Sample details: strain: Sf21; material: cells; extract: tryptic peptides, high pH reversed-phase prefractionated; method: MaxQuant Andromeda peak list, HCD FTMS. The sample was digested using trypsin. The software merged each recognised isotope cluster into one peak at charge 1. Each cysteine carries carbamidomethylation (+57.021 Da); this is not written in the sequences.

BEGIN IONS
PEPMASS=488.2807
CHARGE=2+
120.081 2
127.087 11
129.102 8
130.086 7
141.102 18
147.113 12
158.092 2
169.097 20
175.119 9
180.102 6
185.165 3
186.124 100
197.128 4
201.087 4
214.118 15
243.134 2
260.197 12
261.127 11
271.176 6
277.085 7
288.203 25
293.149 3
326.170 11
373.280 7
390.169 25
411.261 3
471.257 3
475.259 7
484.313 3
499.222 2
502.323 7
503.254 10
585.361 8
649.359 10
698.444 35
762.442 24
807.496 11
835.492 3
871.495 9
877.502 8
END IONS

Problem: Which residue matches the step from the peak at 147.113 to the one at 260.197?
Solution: The interval measures 113.084 and matches leucine or isoleucine (L/I), residue mass 113.084.

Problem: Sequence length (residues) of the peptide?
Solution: The peptide is 8 residues long.

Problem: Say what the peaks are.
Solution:
* 147.11 = y(1)
* 260.20 = y(2)
* 373.28 = y(3)
* 502.32 = y(4)
* 649.36 = y(5)
* 762.44 = y(6)
* 214.12 = b(2)
* 129.10 = y(1)-H2O
* 130.09 = y(1)-NH3
* 484.31 = y(4)-H2O
* 585.36 = y(5)-CH4SO
* 698.44 = y(6)-CH4SO
* 186.12 = a(2)
* 243.13 = internal-EI
* 261.13 = internal-LM[Oxidation]
* 277.09 = internal-M[Oxidation]E
* 390.17 = internal-LM[Oxidation]E
* 503.25 = internal-LM[Oxidation]EI

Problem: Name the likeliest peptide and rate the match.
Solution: NVLM[Oxidation]EILK
Posterior probability: 99%
Other candidates: none in contention

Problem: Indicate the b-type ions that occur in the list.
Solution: b2.

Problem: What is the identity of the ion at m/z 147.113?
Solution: You are looking at y(1) at m/z 147.113, which corresponds to the last residue (K), charge 1+.